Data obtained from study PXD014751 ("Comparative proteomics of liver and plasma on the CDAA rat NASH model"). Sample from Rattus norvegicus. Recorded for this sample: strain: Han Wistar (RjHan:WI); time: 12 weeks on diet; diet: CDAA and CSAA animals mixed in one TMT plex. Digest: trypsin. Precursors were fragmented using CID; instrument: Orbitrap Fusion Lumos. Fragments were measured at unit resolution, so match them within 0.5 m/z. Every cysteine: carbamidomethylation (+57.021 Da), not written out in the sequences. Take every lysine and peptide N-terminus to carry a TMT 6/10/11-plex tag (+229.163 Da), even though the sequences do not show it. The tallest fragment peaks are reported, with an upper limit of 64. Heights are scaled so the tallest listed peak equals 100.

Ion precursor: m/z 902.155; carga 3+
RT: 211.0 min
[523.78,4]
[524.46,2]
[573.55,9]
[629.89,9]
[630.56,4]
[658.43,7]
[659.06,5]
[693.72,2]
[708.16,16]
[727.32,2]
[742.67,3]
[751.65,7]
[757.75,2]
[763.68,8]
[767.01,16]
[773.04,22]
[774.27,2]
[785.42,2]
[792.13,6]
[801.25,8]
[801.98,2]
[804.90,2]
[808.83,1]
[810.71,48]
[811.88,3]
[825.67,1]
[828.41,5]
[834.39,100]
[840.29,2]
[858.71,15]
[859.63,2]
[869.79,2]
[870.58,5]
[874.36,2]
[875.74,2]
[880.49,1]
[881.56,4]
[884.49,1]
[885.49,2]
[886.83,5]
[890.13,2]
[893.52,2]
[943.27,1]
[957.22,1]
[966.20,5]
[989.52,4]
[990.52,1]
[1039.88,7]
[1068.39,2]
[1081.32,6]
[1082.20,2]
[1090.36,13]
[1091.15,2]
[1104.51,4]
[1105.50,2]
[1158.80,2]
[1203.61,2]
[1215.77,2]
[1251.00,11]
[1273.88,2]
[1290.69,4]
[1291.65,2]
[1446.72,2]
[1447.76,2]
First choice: KLGCEVLGVSVDSQFTHLAW
Est. probability: 99%
Formula: C117[13C]8H196N28[15N]2O34S; Backbone bonds with an ion: 13 of 19; Observed mass: 2703.443 Da; Order taken from the database: K1-E5, S13-F15
Ion assignments: 989.52 [y8] | 1104.51 [y9 +D] | 1290.69 [y11 +SV] | 523.78 [b5(2+)] | 573.55 [b6(2+) +V] | 629.89 [b7(2+) +L] | 658.43 [b8(2+) +G] | 708.16 [b9(2+) +V] | 751.65 [b10(2+) +S] | 801.25 [b11(2+) +V] | 858.71 [b12(2+) +D] | 1039.88 [b15(2+) +SQF] | 1090.36 [b16(2+) +T] | 1158.80 [b17(2+) +H] | 773.04 [b17(3+)] | 810.71 [b18(3+) +L] | 1251.00 [b19(2+) +A] | 834.39 [b19(3+)] | 792.13 [b11-H2O(2+)] | 767.01 [b17-H2O(3+)] | 990.52 [y8 M+1] | 1105.50 [y9 M+1] | 1291.65 [y11 M+1]